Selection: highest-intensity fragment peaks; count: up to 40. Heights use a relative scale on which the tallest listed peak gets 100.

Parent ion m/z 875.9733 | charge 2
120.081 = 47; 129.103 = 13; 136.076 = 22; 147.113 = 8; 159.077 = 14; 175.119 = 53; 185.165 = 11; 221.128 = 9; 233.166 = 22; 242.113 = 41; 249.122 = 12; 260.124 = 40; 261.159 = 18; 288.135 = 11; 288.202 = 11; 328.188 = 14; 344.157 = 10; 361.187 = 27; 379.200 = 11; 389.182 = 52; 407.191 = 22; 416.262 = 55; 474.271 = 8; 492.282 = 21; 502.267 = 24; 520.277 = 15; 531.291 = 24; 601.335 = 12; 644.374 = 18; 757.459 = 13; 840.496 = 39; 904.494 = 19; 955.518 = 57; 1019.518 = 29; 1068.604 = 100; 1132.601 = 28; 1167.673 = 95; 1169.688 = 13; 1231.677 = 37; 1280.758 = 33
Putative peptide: TGTFIVIDM(ox)ILDQIR
Confidence: almost certain
Could also be: -
Modifications: oxidation on M9
Chemical formula: C78H131N19O24S
Calculated monoisotopic mass: 1749.9335 Da
Precursor error: -0.8 ppm
Matched intensity: 89%
Cleavages seen: 13 of 14
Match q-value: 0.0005
Precursor neutral mass: 1749.932 Da
Assignments: 120.08 -> F immonium, 159.08 -> b2, 175.12 -> y1, 221.13 -> int. TF-CO, 233.17 -> int. FI-CO, 242.11 -> b3-H2O, 249.12 -> int. TF, 260.12 -> b3, 261.16 -> int. FI, 288.20 -> y2, 328.19 -> int. VID, 379.20 -> a4, 389.18 -> b4-H2O, 407.19 -> b4, 416.26 -> y3, 492.28 -> a5, 502.27 -> b5-H2O, 520.28 -> b5, 531.29 -> y4, 601.34 -> b6-H2O, 644.37 -> y5, 757.46 -> y6, 840.50 -> y7-CH4SO, 904.49 -> y7, 955.52 -> y8-CH4SO, 1019.52 -> y8, 1068.60 -> y9-CH4SO, 1132.60 -> y9, 1167.67 -> y10-CH4SO, 1231.68 -> y10, 1280.76 -> y11-CH4SO

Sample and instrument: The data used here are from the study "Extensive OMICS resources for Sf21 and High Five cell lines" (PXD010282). Species in the dataset: Spodoptera frugiperda and Trichoplusia ni. Recorded for this sample: strain: Sf21; material: cells; extract: tryptic peptides, high pH reversed-phase prefractionated; method: MaxQuant Andromeda peak list, HCD FTMS. Proteolysis: trypsin. Fragments with a clear isotope pattern were recalculated as singly charged ions.